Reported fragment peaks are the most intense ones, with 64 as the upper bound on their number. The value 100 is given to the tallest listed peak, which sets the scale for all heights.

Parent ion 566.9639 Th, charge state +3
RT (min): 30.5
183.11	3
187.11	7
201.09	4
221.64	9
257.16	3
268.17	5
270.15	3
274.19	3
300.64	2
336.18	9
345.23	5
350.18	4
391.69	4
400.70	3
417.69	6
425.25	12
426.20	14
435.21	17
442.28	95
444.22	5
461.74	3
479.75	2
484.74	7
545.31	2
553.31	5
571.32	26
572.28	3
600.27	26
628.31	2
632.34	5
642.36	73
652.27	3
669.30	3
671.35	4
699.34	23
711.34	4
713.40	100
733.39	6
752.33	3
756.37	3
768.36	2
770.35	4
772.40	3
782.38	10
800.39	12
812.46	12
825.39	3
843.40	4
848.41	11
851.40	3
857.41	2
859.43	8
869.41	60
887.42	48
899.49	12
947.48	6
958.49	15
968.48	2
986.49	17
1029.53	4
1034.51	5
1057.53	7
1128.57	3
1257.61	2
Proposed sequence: AGDRAEVTSVAAEPAVR
Reliability: firm
Modifications: none | Molecular formula: C70H119N23O26 | Theoretical neutral mass: 1697.8697 Da | Error: +0.1 ppm | Share of listed intensity explained: 86% | Cleavages seen: 10 of 16 | Protein match: Ferrous iron transport protein A (feoA-2, Q8KGB1) | Species: Chlorobaculum tepidum
Peak identities: y2 274.19; y3 345.23; y4 442.28; y4(2+) 221.64; y5 571.32; y6 642.36; y7 713.40; y8 812.46; y9 899.49; b6 600.27; b6(2+) 300.64; b7 699.34; b7(2+) 350.18; b8 800.39; b8(2+) 400.70; b9 887.42; b9(2+) 444.22; b10 986.49; b11 1057.53; b12 1128.57; b13 1257.61; y2-NH3 257.16; y4-NH3 425.25; y5-H2O 553.31; b8-H2O 782.38; b8-H2O(2+) 391.69; b9-H2O 869.41; b9-H2O(2+) 435.21; b10-H2O 968.48; b10-H2O(2+) 484.74; a6 572.28; a7 671.35; a8 772.40; a9 859.43; a10 958.49; a11 1029.53; internal SV 187.11; internal AE 201.09; internal PAV 268.17

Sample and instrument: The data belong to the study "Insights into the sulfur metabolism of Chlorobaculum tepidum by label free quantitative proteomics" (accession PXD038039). The sample was prepared from Chlorobaculum tepidum TLS. Sample details: material: extracellular sulfur globules; time: 40 hours post incubation. Proteolysis: trypsin. The peptide ions were fragmented by HCD.